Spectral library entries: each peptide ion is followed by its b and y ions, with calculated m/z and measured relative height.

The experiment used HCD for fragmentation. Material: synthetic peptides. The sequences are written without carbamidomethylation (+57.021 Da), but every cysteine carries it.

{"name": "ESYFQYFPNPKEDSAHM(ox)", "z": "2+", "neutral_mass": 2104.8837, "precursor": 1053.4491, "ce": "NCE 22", "mass": [303.112,380.145,461.181,527.214,576.208,655.272,790.346,818.336,863.880,930.399,945.412,965.404,970.926,988.928,1044.442,1141.494,1176.500,1288.563,1451.626,1645.717], "height": [8,2,8,2,4,6,5,13,6,8,2,13,22,2,100,39,2,17,6,2], "label": ["y2","b3","y4","b4","y5","b5","y13^2","b6","y14^2","y8","y15^2","b7","b16^2","y16^2","y9","y10","b9","y11","y12","b13"]}

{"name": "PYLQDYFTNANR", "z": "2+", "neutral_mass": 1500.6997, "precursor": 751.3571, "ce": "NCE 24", "mass": [175.119,261.123,289.162,360.199,374.207,474.242,502.266,564.757,575.290,617.293,621.299,702.831,722.358,780.356,885.421,927.425,1000.448,1028.472,1128.507,1142.515,1213.552,1241.591,1327.595,1404.654], "height": [7,100,8,9,56,15,32,4,35,41,17,10,53,15,61,9,85,2,84,2,2,83,1,11], "label": ["y1","b2","y2","y3","b3","y4","b4","y9^2","y5","b5","y10^2","y11^2","y6","b6","y7","b7","y8","b8","y9","b9","b10","y10","b11","y11"]}

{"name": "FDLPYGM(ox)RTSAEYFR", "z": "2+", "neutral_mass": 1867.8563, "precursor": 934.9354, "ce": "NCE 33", "mass": [175.119,263.103,322.187,376.187,485.251,515.259,685.330,803.888,873.410,1384.620], "height": [37,24,4,7,34,8,10,100,12,2], "label": ["y1","b2","y2","b3","y3","y8^2","y5","y13^2","y7","b12"]}

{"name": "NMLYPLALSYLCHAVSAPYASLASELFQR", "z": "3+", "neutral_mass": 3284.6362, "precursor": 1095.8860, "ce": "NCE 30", "mass": [175.119,246.091,303.178,359.175,450.246,522.238,563.330,691.359,692.373,779.405,850.442,1050.558,1121.595,1185.581,1277.642,1381.711,1382.710,1452.748,1464.242,1539.780,1638.849,1709.886], "height": [9,66,2,100,5,7,6,5,6,10,12,11,8,2,2,33,50,7,7,12,3,3], "label": ["y1","b2","y2","b3","y3","b4","y4","y12^2","y5","y6","y7","y9","y10","y21^2","y23^2","y12","y25^2","y13","y26^2","y14","y15","y16"]}

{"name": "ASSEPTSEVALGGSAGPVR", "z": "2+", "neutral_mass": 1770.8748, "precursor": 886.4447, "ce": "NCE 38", "mass": [159.076,175.119,371.240,428.262,499.299,586.331,643.352,700.374,813.458,884.495,983.563,1199.638,1300.686,1397.738], "height": [14,33,7,17,10,6,19,100,45,90,53,33,14,60], "label": ["b2","y1","y3","y4","y5","y6","y7","y8","y9","y10","y11","y13","y14","y15"]}

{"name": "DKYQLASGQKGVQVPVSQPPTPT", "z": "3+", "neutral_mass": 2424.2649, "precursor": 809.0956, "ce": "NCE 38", "mass": [120.066,217.118,244.129,318.166,407.193,415.219,512.271,535.251,648.335,702.367,719.372,751.902,991.484,1403.728], "height": [5,100,9,3,4,3,42,4,3,4,4,3,3,2], "label": ["y1","y2","b2","y3","b3","y4","y5","b4","b5","b13^2","b6","b14^2","b9","b13"]}

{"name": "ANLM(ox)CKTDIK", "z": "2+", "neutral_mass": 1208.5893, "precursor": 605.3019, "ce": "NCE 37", "mass": [147.113,186.087,260.197,299.171,375.224,382.702,446.207,456.220,476.271,512.762,569.783,604.366,606.237,734.332,764.397,835.380,911.432,950.407,1024.517,1063.491], "height": [82,81,100,27,9,2,6,9,18,6,3,11,4,1,25,3,15,14,6,1], "label": ["y1","b2","y2","b3","y3","y6^2","b4","y7^2","y4","y8^2","y9^2","y5","b5","b6","y6","b7","y7","b8","y8","b9"]}

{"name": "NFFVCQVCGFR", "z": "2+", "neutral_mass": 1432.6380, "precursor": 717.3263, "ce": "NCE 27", "mass": [175.119,262.119,322.187,379.209,409.187,463.702,508.255,513.236,539.240,586.771,638.308,660.305,766.366,895.413,926.397,1025.466,1172.534], "height": [7,40,3,12,67,11,8,3,27,8,16,4,20,3,100,70,64], "label": ["y1","b2","y2","y3","b3","y7^2","b4","y8^2","y4","y9^2","y5","y10^2","y6","b7","y7","y8","y9"]}

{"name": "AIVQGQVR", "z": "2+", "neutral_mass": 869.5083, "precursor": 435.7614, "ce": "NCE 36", "mass": [175.119,185.128,274.187,284.197,294.167,343.701,402.246,459.267,587.326,686.394,799.478], "height": [24,42,6,2,1,1,3,71,83,100,2], "label": ["y1","b2","y2","b3","y5^2","y6^2","y3","y4","y5","y6","y7"]}

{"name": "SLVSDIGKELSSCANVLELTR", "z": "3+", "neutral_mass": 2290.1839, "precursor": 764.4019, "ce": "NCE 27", "mass": [175.119,201.123,276.167,300.192,365.727,387.224,389.251,465.251,502.251,518.293,521.793,538.282,565.309,581.798,608.825,615.335,631.377,672.356,724.359,730.446,746.377,781.380,800.451,810.425,830.914,838.935,844.489,887.456,895.477,915.526,929.494,952.991,996.507,1042.578,1046.041,1075.556,1129.610,1162.589,1216.642,1249.620,1362.705,1447.710,1491.747,1561.753], "height": [10,85,12,25,2,9,16,3,13,37,2,6,6,5,3,11,100,3,2,26,2,8,2,7,28,31,47,5,24,34,17,21,81,18,52,14,8,14,5,13,4,3,3,2], "label": ["y1","b2","y2","b3","y6^2","b4","y3","b9^2","b5","y4","b10^2","y9^2","b11^2","y10^2","b12^2","b6","y5","b7","b14^2","y6","y13^2","b15^2","b8","y14^2","b16^2","y15^2","y7","b17^2","y16^2","y8","b9","y17^2","y18^2","b10","y19^2","y9","b11","y10","b12","y11","y12","b14","y13","b15"]}

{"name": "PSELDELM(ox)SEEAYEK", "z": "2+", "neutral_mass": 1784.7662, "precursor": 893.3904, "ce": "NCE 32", "mass": [147.113,185.092,276.155,314.135,427.219,439.219,510.256,542.246,639.298,671.288,768.341,784.372,855.373,1002.408,1115.493,1244.535,1359.562,1472.646], "height": [28,48,27,100,37,42,43,39,21,23,10,17,47,37,29,25,41,15], "label": ["y1","b2","y2","b3","b4","y3","y4","b5","y5","b6","y6","b7","y7","y8","y9","y10","y11","y12"]}

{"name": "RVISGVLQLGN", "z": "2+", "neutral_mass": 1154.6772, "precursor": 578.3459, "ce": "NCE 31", "mass": [133.061,190.082,256.177,257.161,303.166,306.695,363.237,369.261,427.266,431.225,456.293,483.808,512.319,513.314,544.309,612.383,700.399,725.467,787.431,853.525,966.609,1023.631], "height": [53,50,2,1,41,7,37,11,17,9,4,9,3,6,4,80,1,46,1,100,27,17], "label": ["y1","y2","b2","b5^2","y3","b6^2","b7^2","b3","b8^2","y4","b4","b9^2","b10^2","b5","y5","b6","y7","b7","y8","b8","b9","b10"]}